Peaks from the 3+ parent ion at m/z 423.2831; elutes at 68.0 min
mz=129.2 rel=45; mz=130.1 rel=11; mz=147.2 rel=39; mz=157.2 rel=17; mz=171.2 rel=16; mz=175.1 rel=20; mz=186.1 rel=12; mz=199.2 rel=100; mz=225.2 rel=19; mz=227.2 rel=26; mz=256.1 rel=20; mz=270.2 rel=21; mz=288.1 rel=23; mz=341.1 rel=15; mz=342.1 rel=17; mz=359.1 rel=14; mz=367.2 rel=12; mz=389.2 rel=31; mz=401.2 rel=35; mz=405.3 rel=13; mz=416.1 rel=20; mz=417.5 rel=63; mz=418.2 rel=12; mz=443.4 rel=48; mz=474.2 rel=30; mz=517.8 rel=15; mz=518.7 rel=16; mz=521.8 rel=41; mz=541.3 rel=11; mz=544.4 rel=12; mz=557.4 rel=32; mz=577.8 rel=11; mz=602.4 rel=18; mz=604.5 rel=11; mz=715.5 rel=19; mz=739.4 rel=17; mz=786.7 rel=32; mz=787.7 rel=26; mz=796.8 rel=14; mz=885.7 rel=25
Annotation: 147.2 (y1); 359.1 (y3); 474.2 (y4); 602.4 (y5); 715.5 (y6); 786.7 (y7); 885.7 (y8); 443.4 (y8^2); 521.8 (y10^2); 577.8 (y11^2); 227.2 (b2); 129.2 (y1-H2O); 199.2 (a2); 417.5 (p-H2O^3)
Putative peptide: LLGVVALKDIVK (high)
Precursor error: -0.0 ppm | Bonds covered: 9 of 11 | Organism: Methylorubrum extorquens | Observed mass: 1266.827 Da | Order not shown by the fragments: G3-V4, I10-V11

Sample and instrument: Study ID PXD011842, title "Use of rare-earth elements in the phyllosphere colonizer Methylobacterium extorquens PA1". The sample was obtained from Methylorubrum extorquens PA1. The sample: strain: PA1; material: bacterial cells; setting: in planta (Arabidopsis thaliana phyllosphere). Proteolysis was carried out with trypsin. Acquisition: HCD on Orbitrap Fusion. Fragments were measured at unit resolution, so match them within 0.5 m/z.